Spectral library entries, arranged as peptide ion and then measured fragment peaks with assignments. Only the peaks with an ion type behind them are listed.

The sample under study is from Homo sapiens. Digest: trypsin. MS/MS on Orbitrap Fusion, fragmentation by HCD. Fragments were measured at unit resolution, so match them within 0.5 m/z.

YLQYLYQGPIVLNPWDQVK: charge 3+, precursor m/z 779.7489
(136.06, 387) [imm(Y)]
(147.07, 138) [y1]
(386.80, 353) [y6^2]
(443.82, 210) [y7^2]
(681.36, 311) [b5]
(682.40, 158) [b5 iso1]
(754.39, 138) [y6-H2O]
(772.41, 999) [y6]
(773.51, 367) [y6 iso1]
(886.44, 670) [y7]
(887.42, 223) [y7 iso1]
(999.67, 378) [y8]
(1000.59, 288) [y8 iso1]
(1029.50, 418) [b8]
(1030.56, 226) [b8 iso1]
(1098.54, 177) [y9]
(1239.64, 185) [b10]
Certainty: confident